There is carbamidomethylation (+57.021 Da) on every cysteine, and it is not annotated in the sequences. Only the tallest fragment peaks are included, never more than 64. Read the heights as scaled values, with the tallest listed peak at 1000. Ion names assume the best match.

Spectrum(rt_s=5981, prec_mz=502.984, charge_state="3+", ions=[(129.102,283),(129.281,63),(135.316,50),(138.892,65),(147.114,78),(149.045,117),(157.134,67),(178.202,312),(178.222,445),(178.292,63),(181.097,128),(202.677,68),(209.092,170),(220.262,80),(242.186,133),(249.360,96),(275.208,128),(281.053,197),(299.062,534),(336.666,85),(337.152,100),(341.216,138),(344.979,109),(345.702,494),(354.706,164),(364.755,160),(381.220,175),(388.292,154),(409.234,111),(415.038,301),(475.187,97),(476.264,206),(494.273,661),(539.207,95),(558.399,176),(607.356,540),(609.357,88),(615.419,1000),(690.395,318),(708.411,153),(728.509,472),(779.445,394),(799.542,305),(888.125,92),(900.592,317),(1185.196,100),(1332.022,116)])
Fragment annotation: 129.102: y1-H2O, 147.114: y1, 242.186: int(LK), 275.208: y2, 345.702: b7-H2O(2+), 354.706: b7(2+), 364.755: y7(2+), 381.220: b8-H2O(2+), 388.292: y3, 476.264: b5-H2O, 494.273: b5, 558.399: y5, 607.356: b6, 615.419: y6, 690.395: b7-H2O, 708.411: b7, 728.509: y7, 779.445: b8, 799.542: y8, 900.592: y9
What it could be:
1. HGVTVLTALGGILKK (prob. 85%)
2. HGTVVLTALGGILKK (prob. 10%)
Modified residues: none
Neutral mass: 1505.930 Da

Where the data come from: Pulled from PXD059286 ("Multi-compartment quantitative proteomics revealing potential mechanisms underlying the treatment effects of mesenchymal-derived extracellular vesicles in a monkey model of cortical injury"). The biological material was derived from Macaca mulatta. Sample conditions: material: depleted plasma; health: cortical injury of primary motor cortex; time: 14 days after injury (before second infusion). Protease for the digest: trypsin. Spectra were acquired by HCD fragmentation; the instrument was Orbitrap Fusion Lumos.